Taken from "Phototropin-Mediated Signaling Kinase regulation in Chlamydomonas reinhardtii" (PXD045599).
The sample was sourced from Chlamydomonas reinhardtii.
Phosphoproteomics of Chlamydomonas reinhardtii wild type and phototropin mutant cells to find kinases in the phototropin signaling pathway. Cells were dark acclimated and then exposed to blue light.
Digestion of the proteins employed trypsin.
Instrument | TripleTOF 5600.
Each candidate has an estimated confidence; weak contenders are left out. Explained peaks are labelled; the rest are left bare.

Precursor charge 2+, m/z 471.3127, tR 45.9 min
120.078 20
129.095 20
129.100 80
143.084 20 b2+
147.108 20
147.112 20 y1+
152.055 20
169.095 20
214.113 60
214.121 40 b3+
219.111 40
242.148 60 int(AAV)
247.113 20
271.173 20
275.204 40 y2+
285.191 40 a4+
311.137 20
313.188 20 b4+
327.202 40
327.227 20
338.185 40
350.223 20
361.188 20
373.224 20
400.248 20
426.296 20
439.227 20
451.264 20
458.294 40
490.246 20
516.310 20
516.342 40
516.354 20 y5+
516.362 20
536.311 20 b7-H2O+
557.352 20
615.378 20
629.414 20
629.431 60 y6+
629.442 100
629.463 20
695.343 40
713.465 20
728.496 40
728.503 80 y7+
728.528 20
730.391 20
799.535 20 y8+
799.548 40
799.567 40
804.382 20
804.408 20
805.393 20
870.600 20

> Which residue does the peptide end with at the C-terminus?
Lysine, i.e. K.

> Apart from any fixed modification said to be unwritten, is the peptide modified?
No reportable modification.

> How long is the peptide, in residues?
Residue count: 10.

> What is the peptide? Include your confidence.
* AAAVLGAIKK (0.99)

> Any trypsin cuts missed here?
The number of missed sites is 1: after K9.

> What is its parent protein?
Uncharacterized protein (CHLRE_09g415550v5, A8J4Z4), residues 469 to 478.

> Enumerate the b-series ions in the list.
b2, b3 and b4.